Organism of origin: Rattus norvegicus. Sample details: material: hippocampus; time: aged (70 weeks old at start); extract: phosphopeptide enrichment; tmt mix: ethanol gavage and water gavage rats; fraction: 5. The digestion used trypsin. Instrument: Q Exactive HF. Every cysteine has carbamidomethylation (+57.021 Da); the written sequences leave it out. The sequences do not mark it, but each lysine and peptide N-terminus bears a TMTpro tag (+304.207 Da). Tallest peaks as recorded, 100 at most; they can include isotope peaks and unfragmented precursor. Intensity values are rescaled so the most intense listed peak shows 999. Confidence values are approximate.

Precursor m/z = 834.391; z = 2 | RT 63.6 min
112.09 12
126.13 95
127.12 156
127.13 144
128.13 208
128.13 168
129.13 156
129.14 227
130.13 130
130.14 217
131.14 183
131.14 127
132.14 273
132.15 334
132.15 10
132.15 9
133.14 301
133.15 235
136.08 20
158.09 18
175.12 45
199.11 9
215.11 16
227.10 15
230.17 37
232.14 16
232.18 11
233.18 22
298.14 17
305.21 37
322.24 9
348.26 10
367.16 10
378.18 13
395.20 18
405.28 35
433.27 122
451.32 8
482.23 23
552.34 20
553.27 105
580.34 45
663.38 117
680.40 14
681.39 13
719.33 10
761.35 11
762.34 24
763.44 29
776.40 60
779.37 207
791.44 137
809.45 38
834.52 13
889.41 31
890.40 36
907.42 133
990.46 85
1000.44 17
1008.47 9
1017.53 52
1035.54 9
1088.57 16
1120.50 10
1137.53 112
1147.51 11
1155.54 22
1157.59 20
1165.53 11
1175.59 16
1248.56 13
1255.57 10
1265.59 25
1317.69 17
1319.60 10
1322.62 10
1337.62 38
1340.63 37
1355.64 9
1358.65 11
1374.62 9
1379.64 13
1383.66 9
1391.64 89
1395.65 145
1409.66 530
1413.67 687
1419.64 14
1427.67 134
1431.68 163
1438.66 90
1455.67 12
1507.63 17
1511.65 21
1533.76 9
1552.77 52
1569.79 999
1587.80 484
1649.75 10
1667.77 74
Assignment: QFT(ph)QPEASYGR
Reliability: 0.99
Formula: C64[13C]7H108N17[15N]2O25P | Intensity explained: 53% | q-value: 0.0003 | Protein: Drebrin-like protein (Dbnl, Q9JHL4) | Protein positions: 297-307 | Precursor neutral mass: 1666.767 Da | Residues the ladder does not order: P5-E6
Peak annotations:
immonium R-NH3 112.09
tag reporter 126.13
tag reporter 127.12
tag reporter 127.13
tag reporter 128.13
tag reporter 128.13
tag reporter 129.13
tag reporter 129.14
tag reporter 130.13
tag reporter 130.14
tag reporter 131.14
tag reporter 131.14
tag reporter 132.14
tag reporter 132.15
tag reporter 132.15
tag reporter 132.15
tag reporter 133.14
tag reporter 133.15
immonium Y 136.08
y_1-NH3 158.09
y_1 175.12
y_2-NH3 215.11
y_2 232.14
internal-PEA 298.14
tag ion 305.21
y_3-NH3 378.18
y_3 395.20
a_1 405.28
b_1 433.27
y_4 482.23
a_2 552.34
y_5 553.27
b_2 580.34
b_3-H3PO4 663.38
b_3 761.35
y_7-NH3 762.34
y_7 779.37
b_4-H3PO4 791.44
b_4 889.41
y_8-NH3 890.40
y_8 907.42
y_9-H3PO4 990.46
b_6-H3PO4 1017.53
b_7-H3PO4 1088.57
y_10-H3PO4 1137.53
b_8-H3PO4 1175.59
b_8-H2O 1255.57
prec 1667.77